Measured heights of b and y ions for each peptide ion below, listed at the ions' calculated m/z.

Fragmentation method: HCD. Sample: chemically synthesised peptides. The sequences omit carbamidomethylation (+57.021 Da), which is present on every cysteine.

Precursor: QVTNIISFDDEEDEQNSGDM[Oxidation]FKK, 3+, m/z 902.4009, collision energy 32
147.113,0.274 [y1]
228.134,0.762 [b2]
275.208,0.233 [y2]
285.159,0.067 [y4++]
329.182,1.000 [b3]
422.276,0.162 [y3]
443.225,0.154 [b4]
556.309,0.244 [b5]
569.312,0.435 [y4]
657.785,0.073 [y11++]
669.393,0.074 [b6]
741.360,0.379 [y6]
786.828,0.062 [y13++]
828.392,0.396 [y7]
844.341,0.219 [y14++]
901.855,0.111 [y15++]
942.435,0.438 [y8]
975.389,0.194 [y16++]
1018.905,0.463 [y17++]
1070.494,0.251 [y9]
1075.447,0.376 [y18++]
1199.536,0.265 [y10]
1314.563,0.320 [y11]
1443.606,0.174 [y12]
1572.648,0.079 [y13]
1687.675,0.107 [y14]
1802.702,0.081 [y15]

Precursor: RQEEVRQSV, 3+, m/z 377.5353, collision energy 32
118.086,0.508 [y1]
285.167,0.666 [b2]
399.714,1.000 [b6++]
414.210,0.728 [b3]
463.744,0.447 [b7++]
489.278,0.533 [y4]
507.260,0.450 [b8++]
543.252,0.685 [b4]
588.346,0.240 [y5]
642.321,0.281 [b5]

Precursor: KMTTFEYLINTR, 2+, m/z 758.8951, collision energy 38
175.119,1.000 [y1]
260.143,0.353 [b2]
276.167,0.153 [y2]
361.190,0.120 [b3]
390.210,0.279 [y3]
503.294,0.383 [y4]
609.307,0.056 [b5]
616.378,0.421 [y5]
779.441,0.915 [y6]
908.484,0.748 [y7]
1055.552,0.794 [y8]
1156.600,0.527 [y9]
1241.623,0.065 [b10]
1257.647,0.936 [y10]
1388.688,0.496 [y11]

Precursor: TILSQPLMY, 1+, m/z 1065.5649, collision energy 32
182.081,0.062 [y1]
215.139,1.000 [b2]
313.122,0.694 [y2]
328.223,0.425 [b3]
415.255,0.151 [b4]
523.258,0.857 [y4]
543.314,0.069 [b5]
640.366,0.050 [b6]
651.317,0.019 [y5]
753.451,0.025 [b7]
884.491,0.007 [b8]

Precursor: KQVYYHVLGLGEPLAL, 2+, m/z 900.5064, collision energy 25
132.102,0.010 [y1]
203.139,0.041 [y2]
257.161,0.020 [b2]
316.223,0.018 [y3]
356.229,0.055 [b3]
413.276,0.889 [y4]
519.293,0.046 [b4]
542.318,0.027 [y5]
544.798,0.023 [b9++]
599.340,0.074 [y6]
601.340,0.042 [b10++]
629.851,0.028 [b11++]
682.356,0.078 [b5]
694.372,0.351 [b12++]
712.424,0.037 [y7]
742.898,0.295 [b13++]
769.445,0.144 [y8]
799.440,0.646 [b14++]
819.415,0.073 [b6]
834.959,1.000 [b15++]
836.459,0.012 [y15++]
882.529,0.098 [y9]
918.483,0.171 [b7]
981.598,0.022 [y10]
1031.567,0.181 [b8]
1088.589,0.044 [b9]
1118.657,0.054 [y11]
1201.673,0.159 [b10]
1258.694,0.032 [b11]
1281.720,0.020 [y12]
1387.737,0.270 [b12]
1444.783,0.013 [y13]
1543.852,0.007 [y14]

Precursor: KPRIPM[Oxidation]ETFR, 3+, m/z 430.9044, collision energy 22
175.119,0.007 [y1]
322.187,0.004 [y2]
370.218,0.012 [b6++]
398.687,0.029 [y6++]
423.235,0.019 [y3]
495.340,0.003 [b4]
533.279,0.031 [y8++]
552.278,0.026 [y4]
581.805,1.000 [y9++]
699.313,0.003 [y5]
796.366,0.004 [y6]

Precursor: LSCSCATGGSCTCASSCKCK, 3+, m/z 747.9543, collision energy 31
201.123,0.210 [b2]
307.143,0.244 [y2]
385.170,0.088 [y6++]
631.243,0.089 [y10++]
674.759,0.128 [y11++]
682.301,0.102 [y5]
703.270,0.205 [y12++]
731.781,0.726 [y13++]
769.333,0.171 [y6]
782.305,1.000 [y14++]
817.823,0.809 [y15++]
840.370,0.179 [y7]
897.838,0.650 [y16++]
941.354,0.917 [y17++]
1000.401,0.105 [y8]
1021.370,0.300 [y18++]
1064.886,0.489 [y19++]
1101.449,0.153 [y9]
1462.554,0.121 [y13]

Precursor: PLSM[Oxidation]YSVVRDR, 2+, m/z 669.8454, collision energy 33
175.119,1.000 [y1]
211.144,0.271 [b2]
290.146,0.044 [y2]
298.176,0.142 [b3]
445.212,0.067 [b4]
447.743,0.038 [y7++]
545.315,0.038 [y4]
564.777,0.100 [y9++]
621.319,0.047 [y10++]
731.416,0.088 [y6]
894.479,0.064 [y7]
1164.572,0.142 [b10]

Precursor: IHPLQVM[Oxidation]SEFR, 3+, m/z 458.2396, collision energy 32
175.119,0.207 [y1]
251.150,0.701 [b2]
269.635,0.008 [y4++]
295.176,0.094 [b5++]
322.187,0.524 [y2]
343.152,0.040 [y5++]
344.711,0.039 [b6++]
348.203,0.040 [b3]
392.687,0.027 [y6++]
451.230,0.152 [y3]
461.287,0.161 [b4]
513.258,0.007 [y8++]
526.266,0.116 [b9++]
538.262,1.000 [y4]
561.784,0.033 [y9++]
589.346,0.351 [b5]
685.297,0.350 [y5]
688.414,0.182 [b6]
784.366,0.110 [y6]
835.449,0.009 [b7]
912.424,0.045 [y7]
1025.508,0.020 [y8]

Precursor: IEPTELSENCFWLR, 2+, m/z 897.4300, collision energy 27
175.119,0.051 [y1]
243.134,0.091 [b2]
288.203,0.053 [y2]
340.187,0.005 [b3]
441.234,0.092 [b4]
474.282,0.054 [y3]
556.253,0.003 [y8++]
570.277,0.034 [b5]
612.795,0.008 [y9++]
621.351,0.035 [y4]
677.316,0.011 [y10++]
683.361,0.032 [b6]
727.840,0.014 [y11++]
770.393,0.008 [b7]
776.367,1.000 [y12++]
781.381,0.044 [y5]
840.888,0.019 [y13++]
895.424,0.088 [y6]
899.436,0.004 [b8]
1013.479,0.001 [b9]
1024.467,0.091 [y7]
1111.499,0.280 [y8]
1173.509,0.003 [b10]
1224.583,0.140 [y9]
1320.578,0.001 [b11]
1353.626,0.080 [y10]
1454.673,0.040 [y11]
1506.657,0.002 [b12]
1551.726,0.099 [y12]
1680.769,0.002 [y13]

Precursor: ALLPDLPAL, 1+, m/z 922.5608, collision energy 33
132.102,0.004 [y1]
185.128,0.218 [b2]
203.139,0.044 [y2]
298.213,0.193 [b3]
300.192,1.000 [y3]
395.265,0.017 [b4]
413.276,0.134 [y4]
510.292,0.373 [b5]
528.303,0.003 [y5]
623.376,0.067 [b6]
625.356,0.207 [y6]
720.429,0.010 [b7]
738.440,0.035 [y7]
791.466,0.004 [b8]

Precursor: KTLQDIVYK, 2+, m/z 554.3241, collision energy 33
147.113,0.622 [y1]
230.150,0.115 [b2]
310.176,0.997 [y2]
343.234,0.036 [b3]
409.245,0.331 [y3]
471.293,0.053 [b4]
522.329,0.241 [y4]
586.320,0.318 [b5]
637.356,0.251 [y5]
699.404,0.377 [b6]
765.414,0.294 [y6]
798.472,0.527 [b7]
878.498,0.763 [y7]
961.535,0.230 [b8]
979.546,1.000 [y8]

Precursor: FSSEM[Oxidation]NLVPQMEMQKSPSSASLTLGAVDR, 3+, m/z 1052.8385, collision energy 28
175.119,0.147 [y1]
235.108,0.025 [b2]
290.146,0.020 [y2]
389.214,0.031 [y3]
451.182,0.016 [b4]
460.251,0.015 [y4]
517.273,0.084 [y5]
598.218,0.025 [b5]
630.357,0.055 [y6]
637.341,0.016 [y13++]
712.261,0.022 [b6]
731.405,0.084 [y7]
744.904,0.046 [y15++]
808.934,0.016 [y16++]
825.345,0.095 [b7]
844.489,0.022 [y8]
924.413,0.135 [b8]
931.521,0.082 [y9]
938.975,0.014 [y18++]
942.420,0.026 [b16++]
1002.558,0.052 [y10]
1004.496,0.050 [y19++]
1034.463,0.018 [b18++]
1068.525,0.042 [y20++]
1089.590,0.039 [y11]
1117.051,1.000 [y21++]
1166.585,0.192 [y22++]
1176.622,0.029 [y12]
1213.555,0.019 [b22++]
1223.127,0.033 [y23++]
1273.675,0.353 [y13]
1280.149,0.031 [y24++]
1353.667,0.023 [y25++]
1360.707,0.252 [y14]
1488.802,0.065 [y15]
1616.860,0.029 [y16]
1747.901,0.021 [y17]

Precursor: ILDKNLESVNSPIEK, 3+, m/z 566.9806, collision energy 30
147.113,0.292 [y1]
227.175,0.302 [b2]
276.155,0.122 [y2]
287.166,0.031 [y5++]
342.202,0.033 [b3]
389.239,0.040 [y3]
413.737,0.049 [b7++]
457.253,0.100 [b8++]
486.292,0.429 [y4]
573.324,0.362 [y5]
584.340,0.136 [b5]
607.325,0.034 [b11++]
679.370,0.126 [y12++]
687.367,1.000 [y6]
697.424,0.124 [b6]
736.883,0.469 [y13++]
786.436,0.194 [y7]
793.425,0.451 [y14++]
826.467,0.122 [b7]
873.468,0.572 [y8]
913.499,0.220 [b8]
1002.510,0.175 [y9]
1012.567,0.034 [b9]
1115.594,0.053 [y10]
1229.637,0.078 [y11]